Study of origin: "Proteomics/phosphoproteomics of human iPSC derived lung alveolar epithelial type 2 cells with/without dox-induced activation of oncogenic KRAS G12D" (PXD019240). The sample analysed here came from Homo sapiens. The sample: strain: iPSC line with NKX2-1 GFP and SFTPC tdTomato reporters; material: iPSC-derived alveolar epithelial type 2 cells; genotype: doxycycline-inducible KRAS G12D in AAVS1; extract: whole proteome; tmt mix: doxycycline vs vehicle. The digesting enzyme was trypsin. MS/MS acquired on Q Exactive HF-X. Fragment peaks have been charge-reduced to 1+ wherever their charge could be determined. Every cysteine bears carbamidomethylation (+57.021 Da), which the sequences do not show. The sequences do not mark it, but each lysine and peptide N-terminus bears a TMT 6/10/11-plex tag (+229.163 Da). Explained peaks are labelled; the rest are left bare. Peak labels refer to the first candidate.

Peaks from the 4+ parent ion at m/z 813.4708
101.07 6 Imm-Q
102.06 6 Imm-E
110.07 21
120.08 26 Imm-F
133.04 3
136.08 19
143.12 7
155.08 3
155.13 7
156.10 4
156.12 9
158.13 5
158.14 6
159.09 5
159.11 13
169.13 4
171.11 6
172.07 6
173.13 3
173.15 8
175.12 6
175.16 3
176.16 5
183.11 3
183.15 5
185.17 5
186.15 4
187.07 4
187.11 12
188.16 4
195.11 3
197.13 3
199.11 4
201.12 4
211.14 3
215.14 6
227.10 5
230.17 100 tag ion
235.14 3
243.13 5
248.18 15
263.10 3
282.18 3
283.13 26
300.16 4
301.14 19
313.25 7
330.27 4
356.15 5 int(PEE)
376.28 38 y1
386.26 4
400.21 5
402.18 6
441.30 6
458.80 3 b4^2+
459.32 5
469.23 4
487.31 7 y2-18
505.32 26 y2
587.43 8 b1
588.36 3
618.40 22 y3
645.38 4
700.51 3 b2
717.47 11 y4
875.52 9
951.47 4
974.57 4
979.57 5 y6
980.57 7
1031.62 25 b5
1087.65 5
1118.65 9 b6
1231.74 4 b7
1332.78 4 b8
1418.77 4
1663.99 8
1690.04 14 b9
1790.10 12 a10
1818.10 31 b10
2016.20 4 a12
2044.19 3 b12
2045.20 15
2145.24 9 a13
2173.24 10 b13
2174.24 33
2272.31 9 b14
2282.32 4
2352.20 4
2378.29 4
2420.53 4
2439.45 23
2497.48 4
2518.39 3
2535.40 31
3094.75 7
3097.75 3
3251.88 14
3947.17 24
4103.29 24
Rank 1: KLSEDSLTKQPEEVFDVLEK (near certain)
Modifications: only the fixed ones; Formula: C135[13C]16H248N28[15N]4O45; Theoretical neutral mass: 3249.8520 Da; Mass error: +0.7 ppm; Share of listed intensity explained: 41%; Bond coverage: 16 of 19; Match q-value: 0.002; Species: Homo sapiens; Precursor neutral mass: 3249.854 Da; Stretches of unproven order: S3-E4, P11-E12, F15-D16